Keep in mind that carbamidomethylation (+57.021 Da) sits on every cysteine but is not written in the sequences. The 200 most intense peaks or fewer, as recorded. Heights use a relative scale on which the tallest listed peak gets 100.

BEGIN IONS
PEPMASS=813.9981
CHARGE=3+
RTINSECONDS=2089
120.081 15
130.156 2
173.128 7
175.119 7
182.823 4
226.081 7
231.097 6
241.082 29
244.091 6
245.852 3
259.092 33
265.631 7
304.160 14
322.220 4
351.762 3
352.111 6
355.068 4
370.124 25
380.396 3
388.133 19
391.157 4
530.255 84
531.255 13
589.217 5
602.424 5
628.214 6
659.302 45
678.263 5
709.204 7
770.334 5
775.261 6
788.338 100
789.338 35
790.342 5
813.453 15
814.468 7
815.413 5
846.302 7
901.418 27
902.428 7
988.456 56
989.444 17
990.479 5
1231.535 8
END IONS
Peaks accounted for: 175.12 -> y1 +R, 304.16 -> y2 +E, 530.26 -> y4 +PE, 265.63 -> y4++, 659.30 -> y5 +E, 788.34 -> y6 +E, 901.42 -> y7 +I, 988.46 -> y8 +S, 1231.54 -> y10 +NE, 259.09 -> b2 +EE, 388.13 -> b3 +E, 775.26 -> b6 +EEE, 846.30 -> b7 +A, 770.33 -> y6-H2O, 241.08 -> b2-H2O, 370.12 -> b3-H2O, 628.21 -> b5-H2O, 231.10 -> a2, 226.08 -> int(EN-H2O), 244.09 -> int(EN), 391.16 -> int(FEN), 120.08 -> immonium F, 531.26 -> y4 iso1, 789.34 -> y6 iso1, 790.34 -> y6 iso2, 902.43 -> y7 iso1
Peptide: EEEEEEASFENESIEEPEER [99%]
Modified residues: none; Elemental formula: C99H146N24O48; Precursor mass error: +0.1 ppm; Explained intensity: 84%; Protein: Paraneoplastic antigen Ma2 (PNMA2, Q9UL42); Protein positions: 333-352; Neutral mass: 2438.972 Da; Order not shown by the fragments: S8-E10, N11-E12, P17-E18

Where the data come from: Sampled organism(s): Homo sapiens. Protease for the digest: trypsin. The spectra were recorded with HCD fragmentation.